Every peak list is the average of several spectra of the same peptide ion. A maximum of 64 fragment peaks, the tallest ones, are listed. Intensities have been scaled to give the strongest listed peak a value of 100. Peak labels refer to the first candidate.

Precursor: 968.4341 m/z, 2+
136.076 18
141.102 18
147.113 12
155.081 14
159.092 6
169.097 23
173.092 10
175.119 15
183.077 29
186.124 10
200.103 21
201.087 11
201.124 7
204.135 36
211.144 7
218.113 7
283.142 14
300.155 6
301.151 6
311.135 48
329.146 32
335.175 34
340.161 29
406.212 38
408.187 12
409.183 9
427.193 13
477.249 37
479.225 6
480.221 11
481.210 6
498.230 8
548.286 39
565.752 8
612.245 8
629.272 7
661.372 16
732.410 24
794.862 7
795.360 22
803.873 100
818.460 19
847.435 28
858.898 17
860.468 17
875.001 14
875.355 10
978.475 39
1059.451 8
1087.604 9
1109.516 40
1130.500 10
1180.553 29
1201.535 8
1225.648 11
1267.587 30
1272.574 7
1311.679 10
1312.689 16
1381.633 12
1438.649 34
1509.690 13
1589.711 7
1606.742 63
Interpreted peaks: y1+ 147.113, y2+ 204.135, y3+ 335.175, y4+ 406.212, y5+ 477.249, y6+ 548.286, y7+ 661.372, y8+ 732.410, y9+ 847.435, y10+ 978.475, y11+ 1109.516, y12+ 1180.553, y13+ 1267.587, y14+ 1381.633, y15+ 1438.649, y16+ 1509.690, y17+ 1606.742, y17++ 803.873, b2+ 201.087, y2-H2O+ 186.124, y17-NH3+ 1589.711, y17-H2O++ 794.862, y17-NH3++ 795.360, b2-H2O+ 183.077, a2+ 173.092, internal PA-CO 141.102, internal PA 169.097, internal DAL 300.155, internal PAGN 340.161, internal PAGNS 427.193, internal PAGNSA 498.230
Match: EAQ[Deamidated]PAGNSAMMDALAAAMGK (confidence 0.70); alternatively EAQPAGN[Deamidated]SAMMDALAAAMGK (confidence 0.25)
Localization is not certain.
Protein's organism: Escherichia coli

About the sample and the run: The specimen is from Escherichia coli. Fragmentation used: HCD.